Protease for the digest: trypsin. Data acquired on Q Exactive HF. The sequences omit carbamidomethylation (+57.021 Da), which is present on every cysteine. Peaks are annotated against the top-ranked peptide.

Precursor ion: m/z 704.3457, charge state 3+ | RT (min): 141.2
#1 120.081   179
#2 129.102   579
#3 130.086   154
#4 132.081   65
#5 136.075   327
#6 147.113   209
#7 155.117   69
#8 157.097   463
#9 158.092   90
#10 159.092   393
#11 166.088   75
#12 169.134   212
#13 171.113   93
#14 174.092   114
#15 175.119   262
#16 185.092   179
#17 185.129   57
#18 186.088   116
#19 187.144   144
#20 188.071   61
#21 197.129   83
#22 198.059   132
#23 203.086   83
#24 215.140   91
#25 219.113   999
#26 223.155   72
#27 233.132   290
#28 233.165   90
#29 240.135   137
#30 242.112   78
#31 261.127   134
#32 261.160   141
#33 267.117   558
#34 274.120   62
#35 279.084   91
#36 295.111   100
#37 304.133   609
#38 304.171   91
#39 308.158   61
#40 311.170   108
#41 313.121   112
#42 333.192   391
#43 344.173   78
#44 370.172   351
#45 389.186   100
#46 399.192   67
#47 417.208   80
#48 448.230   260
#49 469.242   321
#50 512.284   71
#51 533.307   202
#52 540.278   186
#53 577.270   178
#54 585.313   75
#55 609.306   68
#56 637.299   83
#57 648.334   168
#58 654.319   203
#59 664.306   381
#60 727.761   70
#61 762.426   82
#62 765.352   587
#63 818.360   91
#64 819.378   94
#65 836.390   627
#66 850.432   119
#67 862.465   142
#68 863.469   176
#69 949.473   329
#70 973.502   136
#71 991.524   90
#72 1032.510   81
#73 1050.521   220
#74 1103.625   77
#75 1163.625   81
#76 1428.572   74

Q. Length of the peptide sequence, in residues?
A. Number of residues: 20.

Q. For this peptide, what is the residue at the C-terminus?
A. R = arginine.

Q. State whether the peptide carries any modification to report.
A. Nope.

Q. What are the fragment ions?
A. y1 +R (175.119), y3 +SW (448.230), y4 +E (577.270), y5 +S (664.306), y6 +T (765.352), y7 +A (836.390), y8 +L (949.473), y9 +T (1050.521), b2 +YM (295.111), y1-NH3 (158.092), y2-NH3 (344.173), y9-H2O (1032.510), a2 (267.117), internal-GGA (186.088), internal-PSG (242.112), internal-PSGGA (370.172), internal-PSGGAV (469.242), Imm-Y (136.075), Imm-W (159.092)

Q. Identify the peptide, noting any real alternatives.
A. YMPSGGAVANLTLATSESWR
Confidence: confident, 99%
Other candidates: none
Likely also present: GVM[+15.9949]LQTLDSLWK (2+, m/z 703.87): y1 (147.113), b2 (157.097), b3 (304.133), y2 (333.192), y4 (533.307), y5 (648.334), y7 (862.465)